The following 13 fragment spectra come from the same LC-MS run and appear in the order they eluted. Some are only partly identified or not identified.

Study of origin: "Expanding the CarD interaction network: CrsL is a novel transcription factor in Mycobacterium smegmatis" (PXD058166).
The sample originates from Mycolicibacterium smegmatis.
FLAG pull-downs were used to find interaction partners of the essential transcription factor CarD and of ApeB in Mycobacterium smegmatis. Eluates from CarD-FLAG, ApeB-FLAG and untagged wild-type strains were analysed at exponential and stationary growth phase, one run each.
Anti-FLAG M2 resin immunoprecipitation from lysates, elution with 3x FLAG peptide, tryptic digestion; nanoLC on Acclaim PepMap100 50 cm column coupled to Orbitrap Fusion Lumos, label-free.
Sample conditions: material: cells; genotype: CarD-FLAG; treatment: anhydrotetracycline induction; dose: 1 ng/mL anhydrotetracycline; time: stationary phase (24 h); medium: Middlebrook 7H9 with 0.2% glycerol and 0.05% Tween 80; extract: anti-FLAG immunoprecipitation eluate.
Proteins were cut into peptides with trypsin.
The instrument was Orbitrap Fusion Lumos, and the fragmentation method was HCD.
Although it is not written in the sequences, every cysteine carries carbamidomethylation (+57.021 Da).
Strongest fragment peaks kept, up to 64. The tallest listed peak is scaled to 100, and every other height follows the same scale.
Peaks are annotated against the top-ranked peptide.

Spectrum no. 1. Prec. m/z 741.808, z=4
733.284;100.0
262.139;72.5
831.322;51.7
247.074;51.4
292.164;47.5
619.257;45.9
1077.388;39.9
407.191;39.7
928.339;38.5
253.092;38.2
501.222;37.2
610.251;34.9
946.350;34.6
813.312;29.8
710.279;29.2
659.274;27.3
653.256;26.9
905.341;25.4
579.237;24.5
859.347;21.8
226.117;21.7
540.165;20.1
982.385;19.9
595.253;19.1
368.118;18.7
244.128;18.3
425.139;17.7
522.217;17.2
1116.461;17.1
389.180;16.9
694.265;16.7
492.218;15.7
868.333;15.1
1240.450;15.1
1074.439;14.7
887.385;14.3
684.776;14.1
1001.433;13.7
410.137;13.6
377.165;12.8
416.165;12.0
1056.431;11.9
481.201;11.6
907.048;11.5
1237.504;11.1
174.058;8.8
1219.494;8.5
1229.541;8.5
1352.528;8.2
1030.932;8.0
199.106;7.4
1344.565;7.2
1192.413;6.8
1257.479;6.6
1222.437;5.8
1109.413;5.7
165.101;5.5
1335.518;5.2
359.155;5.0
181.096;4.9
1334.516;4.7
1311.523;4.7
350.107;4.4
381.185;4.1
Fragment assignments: no assignments
Peptide: no reliable match
Observed mass: 2963.203 Da

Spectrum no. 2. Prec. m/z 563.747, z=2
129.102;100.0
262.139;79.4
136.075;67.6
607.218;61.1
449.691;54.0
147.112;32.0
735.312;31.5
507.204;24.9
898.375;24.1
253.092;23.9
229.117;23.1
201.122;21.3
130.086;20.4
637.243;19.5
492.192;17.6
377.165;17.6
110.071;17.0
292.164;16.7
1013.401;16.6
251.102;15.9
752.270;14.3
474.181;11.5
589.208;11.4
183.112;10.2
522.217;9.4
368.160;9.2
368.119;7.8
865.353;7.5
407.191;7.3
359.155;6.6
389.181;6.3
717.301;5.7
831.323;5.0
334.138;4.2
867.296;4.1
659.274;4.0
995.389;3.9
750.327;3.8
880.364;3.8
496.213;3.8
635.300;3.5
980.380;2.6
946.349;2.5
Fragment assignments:
147.112 y1 +K
262.139 y2 +D
377.165 y3 +D
750.327 b7
865.353 b8 +D
980.380 b9 +D
129.102 y1-H2O
130.086 y1-NH3
359.155 y3-H2O
136.075 Imm-Y
Peptide: YGIDTAEDDK
Est. probability: 30%
Observed mass: 1125.479 Da

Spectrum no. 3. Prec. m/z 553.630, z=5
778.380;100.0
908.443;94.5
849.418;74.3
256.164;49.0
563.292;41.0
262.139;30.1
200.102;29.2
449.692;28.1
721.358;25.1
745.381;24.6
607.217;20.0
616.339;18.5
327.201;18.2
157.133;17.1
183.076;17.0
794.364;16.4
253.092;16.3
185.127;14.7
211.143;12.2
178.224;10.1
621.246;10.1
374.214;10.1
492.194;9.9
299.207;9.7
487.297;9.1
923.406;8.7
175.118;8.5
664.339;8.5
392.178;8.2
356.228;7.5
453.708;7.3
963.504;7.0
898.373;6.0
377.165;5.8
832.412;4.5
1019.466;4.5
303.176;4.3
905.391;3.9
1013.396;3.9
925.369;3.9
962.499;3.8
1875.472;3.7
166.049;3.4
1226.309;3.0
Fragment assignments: no assignments
Peptide: none found
Observed mass: 2763.114 Da

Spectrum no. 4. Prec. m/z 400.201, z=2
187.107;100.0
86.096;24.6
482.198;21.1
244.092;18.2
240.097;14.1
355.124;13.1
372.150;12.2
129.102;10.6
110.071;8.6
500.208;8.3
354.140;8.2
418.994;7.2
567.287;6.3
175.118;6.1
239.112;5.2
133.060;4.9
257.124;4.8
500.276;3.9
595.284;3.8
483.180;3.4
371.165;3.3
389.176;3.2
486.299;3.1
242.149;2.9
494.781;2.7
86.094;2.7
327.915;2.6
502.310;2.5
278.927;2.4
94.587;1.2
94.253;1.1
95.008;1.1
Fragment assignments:
187.107 y2 +PA
257.124 b2 +QQ
372.150 b3 +D
500.208 b4 +Q
239.112 b2-H2O
240.097 b2-NH3
354.140 b3-H2O
355.124 b3-NH3
482.198 b4-H2O
483.180 b4-NH3
595.284 b5-H2O
242.149 int QI
244.092 int QD
86.096 Imm-L/I
Peptide: QQDQIPA
Est. probability: 60%
Observed mass: 798.387 Da

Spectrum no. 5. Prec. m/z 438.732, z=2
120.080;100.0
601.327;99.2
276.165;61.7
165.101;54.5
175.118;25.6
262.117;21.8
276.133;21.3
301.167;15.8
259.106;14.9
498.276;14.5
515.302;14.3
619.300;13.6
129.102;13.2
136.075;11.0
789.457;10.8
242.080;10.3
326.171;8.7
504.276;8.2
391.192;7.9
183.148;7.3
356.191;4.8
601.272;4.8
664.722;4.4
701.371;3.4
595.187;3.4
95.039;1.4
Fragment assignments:
175.118 y1 +R
276.165 y2 +T
391.192 y3 +D
504.276 y4 +I
601.327 y5 +P
301.167 y5^2
276.133 b2 +FQ
356.191 y6-H2O^2
259.106 b2-NH3
326.171 int PID
120.080 Imm-F
Peptide: FQPIDTR
Est. probability: 90%
Chemical formula: C39H61N11O12 | Calculated monoisotopic mass: 875.4501 Da | Observed mass: 875.449 Da

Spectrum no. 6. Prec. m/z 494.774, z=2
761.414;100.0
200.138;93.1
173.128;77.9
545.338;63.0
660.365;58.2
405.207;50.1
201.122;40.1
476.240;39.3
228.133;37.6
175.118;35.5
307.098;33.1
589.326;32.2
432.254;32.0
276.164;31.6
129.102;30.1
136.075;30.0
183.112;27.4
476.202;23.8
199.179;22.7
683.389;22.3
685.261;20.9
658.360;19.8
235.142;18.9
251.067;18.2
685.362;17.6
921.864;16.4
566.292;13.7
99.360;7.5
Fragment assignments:
175.118 y1 +R
432.254 y4 +GLS
545.338 y5 +L
660.365 y6 +D
761.414 y7 +T
228.133 b2 +NL
200.138 a2
173.128 int LS-CO
183.112 int LS-H2O
201.122 int LS
Peptide: NLTDLGLSR
Est. probability: 95%
Chemical formula: C41H73N13O15 | Calculated monoisotopic mass: 987.5349 Da | Observed mass: 987.533 Da

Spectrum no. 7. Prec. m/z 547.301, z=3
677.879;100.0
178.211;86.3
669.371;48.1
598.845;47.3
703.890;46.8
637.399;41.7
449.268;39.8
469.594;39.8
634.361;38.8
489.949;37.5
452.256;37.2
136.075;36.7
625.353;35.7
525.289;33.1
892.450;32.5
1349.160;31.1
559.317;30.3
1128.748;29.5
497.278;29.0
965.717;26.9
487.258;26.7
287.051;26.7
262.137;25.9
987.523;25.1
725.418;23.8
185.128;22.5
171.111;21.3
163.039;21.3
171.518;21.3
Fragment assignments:
449.268 y7^2
598.845 y10^2 +AID
634.361 y11^2 +A
677.879 y12^2 +S
452.256 y12^3
489.949 y13^3 +L
625.353 y11-H2O^2
669.371 y12-NH3^2
725.418 y13-H2O^2
Peptide: GDLSAAIDALRRPER
Est. probability: 90%
Chemical formula: C68H118N24O23 | Calculated monoisotopic mass: 1638.8802 Da | Protein match: DUF58 domain-containing protein (MSMEI_3067, I7G8K6) | Species: Mycolicibacterium smegmatis | Observed mass: 1638.881 Da

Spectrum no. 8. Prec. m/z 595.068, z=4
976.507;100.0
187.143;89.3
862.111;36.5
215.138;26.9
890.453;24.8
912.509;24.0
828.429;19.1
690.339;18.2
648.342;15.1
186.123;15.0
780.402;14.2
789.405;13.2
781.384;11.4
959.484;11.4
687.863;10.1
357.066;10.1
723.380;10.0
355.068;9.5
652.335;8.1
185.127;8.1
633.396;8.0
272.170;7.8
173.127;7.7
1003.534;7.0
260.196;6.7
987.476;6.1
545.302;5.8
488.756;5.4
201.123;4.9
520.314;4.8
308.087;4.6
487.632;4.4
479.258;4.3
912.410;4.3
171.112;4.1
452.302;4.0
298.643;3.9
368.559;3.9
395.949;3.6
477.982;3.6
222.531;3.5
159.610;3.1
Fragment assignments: no assignments
Peptide: not identified
Observed mass: 2376.243 Da

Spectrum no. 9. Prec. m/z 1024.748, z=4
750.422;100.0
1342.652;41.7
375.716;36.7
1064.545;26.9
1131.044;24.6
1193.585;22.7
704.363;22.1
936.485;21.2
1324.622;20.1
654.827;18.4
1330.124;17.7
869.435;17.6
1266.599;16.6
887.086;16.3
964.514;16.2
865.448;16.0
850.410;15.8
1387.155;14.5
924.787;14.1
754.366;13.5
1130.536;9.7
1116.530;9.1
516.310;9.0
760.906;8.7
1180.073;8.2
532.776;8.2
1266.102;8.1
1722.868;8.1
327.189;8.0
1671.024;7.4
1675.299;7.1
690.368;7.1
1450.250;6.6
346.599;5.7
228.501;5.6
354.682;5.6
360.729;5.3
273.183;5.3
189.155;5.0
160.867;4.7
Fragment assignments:
516.310 y4
327.189 y5^2 +H
750.422 y6 +P
375.716 y6^2
865.448 y7 +D
936.485 y8 +A
1064.545 y10 +GA
532.776 y10^2
1193.585 y11 +E
1324.622 y12 +M
360.729 b6^2
964.514 b8 +ED
654.827 b12^2
704.363 b13^2 +V
760.906 b14^2 +L
1722.868 b16 +SD
1130.536 b21^2
1180.073 b22^2 +V
1266.102 b24^2 +GD
1330.124 b25^2 +Q
887.086 b25^3
924.787 b26^3 +L
1131.044 b21^2 M+1
1266.599 b24^2 M+1
Peptide: LRVITHEDGTEGVLSDGDHVEVGDQLMEGAADPHEVLR
Est. probability: 90%
Chemical formula: C172H275N51O63S | Calculated monoisotopic mass: 4094.9604 Da | Protein match: DNA-directed RNA polymerase subunit beta' (rpoC, A0QS66) | Species: Mycolicibacterium smegmatis | Observed mass: 4094.963 Da

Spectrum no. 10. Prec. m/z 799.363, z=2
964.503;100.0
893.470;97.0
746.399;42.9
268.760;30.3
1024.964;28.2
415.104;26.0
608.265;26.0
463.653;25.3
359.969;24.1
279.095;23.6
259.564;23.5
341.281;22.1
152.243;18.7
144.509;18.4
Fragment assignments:
746.399 y6
893.470 y7 +F
964.503 y8 +A
Peptide: SDGENMAFEDLLTR
Est. probability: 60%
Observed mass: 1596.711 Da

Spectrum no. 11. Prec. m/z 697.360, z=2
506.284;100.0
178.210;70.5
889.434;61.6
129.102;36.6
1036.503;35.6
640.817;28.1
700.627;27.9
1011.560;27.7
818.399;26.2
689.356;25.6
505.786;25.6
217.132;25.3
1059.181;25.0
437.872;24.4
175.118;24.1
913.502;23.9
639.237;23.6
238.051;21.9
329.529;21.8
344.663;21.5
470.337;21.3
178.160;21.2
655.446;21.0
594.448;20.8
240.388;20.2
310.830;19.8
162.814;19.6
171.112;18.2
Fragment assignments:
175.118 y1 +R
689.356 y6
818.399 y7 +E
889.434 y8 +A
1036.503 y9 +F
640.817 y11^2 +PF
Peptide: LPFFAELDASQR
Est. probability: 98%
Chemical formula: C64H96N16O19 | Calculated monoisotopic mass: 1392.7038 Da | Protein match: Regulator of polyketide synthase expression (MSMEG_4324, A0R0B1) | Species: Mycolicibacterium smegmatis | Observed mass: 1392.705 Da

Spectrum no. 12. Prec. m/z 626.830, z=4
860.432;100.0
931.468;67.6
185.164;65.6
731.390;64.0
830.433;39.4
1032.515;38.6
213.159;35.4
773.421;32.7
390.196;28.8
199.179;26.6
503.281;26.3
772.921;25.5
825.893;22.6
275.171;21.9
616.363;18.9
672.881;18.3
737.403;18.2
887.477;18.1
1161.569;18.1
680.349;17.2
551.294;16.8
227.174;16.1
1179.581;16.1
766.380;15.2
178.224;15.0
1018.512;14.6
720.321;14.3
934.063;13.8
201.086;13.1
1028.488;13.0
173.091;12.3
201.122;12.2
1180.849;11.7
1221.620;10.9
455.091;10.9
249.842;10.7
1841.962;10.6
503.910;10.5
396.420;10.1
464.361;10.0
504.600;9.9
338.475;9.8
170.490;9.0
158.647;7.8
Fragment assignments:
672.881 y12^2
737.403 y13^2 +E
772.921 y14^2 +A
830.433 y15^2 +D
227.174 b2 +LI
199.179 a2
773.421 y14^2 M+1
Peptide: LIENFDIDAEAESLREVIRSGK
Est. probability: 90%
Chemical formula: C108H178N30O38 | Calculated monoisotopic mass: 2503.2918 Da | Protein match: DNA-directed RNA polymerase subunit beta' (rpoC, A0QS66) | Species: Mycolicibacterium smegmatis | Observed mass: 2503.291 Da
Probable second peptide in the scan: LVTTTDAFTAEDLLDGAK (3+, m/z 627.65): b2 213.159, y3 275.171, y4 390.196, y5 503.281, y6 616.363, y7 731.390, y8 860.432, y9 931.468, y10 1032.515, y11 1179.581

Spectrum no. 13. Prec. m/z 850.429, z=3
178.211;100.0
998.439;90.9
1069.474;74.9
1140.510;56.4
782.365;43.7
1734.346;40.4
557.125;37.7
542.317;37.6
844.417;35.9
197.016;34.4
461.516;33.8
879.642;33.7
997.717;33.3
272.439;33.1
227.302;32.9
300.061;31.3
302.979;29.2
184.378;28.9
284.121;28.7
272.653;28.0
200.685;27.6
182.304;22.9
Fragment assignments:
782.365 y6
998.439 y8 +SE
1069.474 y9 +A
1140.510 y10 +A
844.417 prec-H2O^3
Peptide: EKSEPVAVATVINAAASEVEDYTR
Est. probability: 60%
Observed mass: 2548.265 Da